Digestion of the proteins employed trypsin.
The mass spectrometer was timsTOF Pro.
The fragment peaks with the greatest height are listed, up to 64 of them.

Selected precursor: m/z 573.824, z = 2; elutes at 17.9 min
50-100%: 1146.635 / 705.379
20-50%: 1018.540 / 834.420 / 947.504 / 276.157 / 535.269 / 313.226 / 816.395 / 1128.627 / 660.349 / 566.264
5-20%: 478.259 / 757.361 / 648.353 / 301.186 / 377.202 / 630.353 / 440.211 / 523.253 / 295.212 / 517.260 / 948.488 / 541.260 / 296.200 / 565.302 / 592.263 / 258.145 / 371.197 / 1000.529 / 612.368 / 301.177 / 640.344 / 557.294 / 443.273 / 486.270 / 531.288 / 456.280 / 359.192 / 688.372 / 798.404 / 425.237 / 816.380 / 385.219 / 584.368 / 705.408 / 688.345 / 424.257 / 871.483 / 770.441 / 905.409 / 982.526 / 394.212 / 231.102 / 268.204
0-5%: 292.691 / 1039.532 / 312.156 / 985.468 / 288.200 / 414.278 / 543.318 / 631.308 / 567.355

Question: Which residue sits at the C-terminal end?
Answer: Lysine (K).

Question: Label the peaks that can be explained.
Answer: y2-H2O 258.145, y2 276.157, b3-H2O 295.212, b3-NH3 296.200, b3 313.226, y3-H2O 359.192, y3 377.202, b4-H2O 424.257, b4-NH3 425.237, y4 478.259, y5-H2O 517.260, y5 535.269, parent-NH3++ 565.302, b6 612.368, y6-H2O 630.353, y6 648.353, y7-NH3 688.345, y7 705.379, b8 770.441, y8-H2O 816.395, y8 834.420, b9 871.483, y9 947.504, b10-H2O 982.526, b10 1000.529, y10 1018.540, parent 1146.635

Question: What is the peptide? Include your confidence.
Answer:
  KAIEGIGTTEK, probability 99%

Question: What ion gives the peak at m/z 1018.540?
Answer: The ion observed at m/z 1018.540 is y10. It represents the last 10 residues (AIEGIGTTEK), charge 1+.